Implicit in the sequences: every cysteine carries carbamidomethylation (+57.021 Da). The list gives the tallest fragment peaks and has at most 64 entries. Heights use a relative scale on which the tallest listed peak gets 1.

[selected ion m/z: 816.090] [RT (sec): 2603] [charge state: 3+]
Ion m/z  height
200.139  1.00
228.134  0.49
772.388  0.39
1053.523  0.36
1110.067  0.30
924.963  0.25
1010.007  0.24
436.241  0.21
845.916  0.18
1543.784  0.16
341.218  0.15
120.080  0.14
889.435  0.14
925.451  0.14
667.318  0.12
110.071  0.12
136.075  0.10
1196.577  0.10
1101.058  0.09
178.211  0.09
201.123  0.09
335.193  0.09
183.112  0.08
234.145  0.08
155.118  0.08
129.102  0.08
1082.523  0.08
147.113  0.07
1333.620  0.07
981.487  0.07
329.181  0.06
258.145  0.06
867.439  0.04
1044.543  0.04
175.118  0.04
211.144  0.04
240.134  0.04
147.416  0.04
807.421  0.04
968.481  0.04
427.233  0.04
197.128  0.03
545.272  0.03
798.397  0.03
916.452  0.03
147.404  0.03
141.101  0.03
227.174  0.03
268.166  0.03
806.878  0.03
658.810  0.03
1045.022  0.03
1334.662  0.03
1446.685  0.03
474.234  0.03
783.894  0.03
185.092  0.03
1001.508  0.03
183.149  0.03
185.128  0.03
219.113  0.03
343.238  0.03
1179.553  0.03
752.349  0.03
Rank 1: ILSGLNASFPLHNNTGSSTVTTSK
Confidence: very strong, 99%
Mods: none
Calculated monoisotopic mass: 2445.2500 Da
Explained intensity: 41%
Neutral mass: 2445.248 Da
Specificity: one end was not made by the enzyme
Order taken from the database: S3-N6, G16-V20
Labelled peaks: 147.113 -> y1 +K, 234.145 -> y2 +S, 335.193 -> y3 +T, 436.241 -> y4 +T, 867.439 -> y9, 968.481 -> y10 +T, 1082.523 -> y11 +N, 1196.577 -> y12 +N, 1333.620 -> y13 +H, 667.318 -> y13^2, 1446.685 -> y14 +L, 1543.784 -> y15 +P, 772.388 -> y15^2, 845.916 -> y16^2 +F, 889.435 -> y17^2 +S, 924.963 -> y18^2 +A, 227.174 -> b2 +IL, 129.102 -> y1-18, 1179.553 -> y12-17, 658.810 -> y13-17^2, 916.452 -> y18-17^2, 240.134 -> int LSG-18, 258.145 -> int LSG, 110.071 -> immonium H, 120.080 -> immonium F, 925.451 -> y18^2 13C

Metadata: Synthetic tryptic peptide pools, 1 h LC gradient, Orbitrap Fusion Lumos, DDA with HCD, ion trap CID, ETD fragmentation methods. The fragments were produced by HCD. Material: synthetic peptides.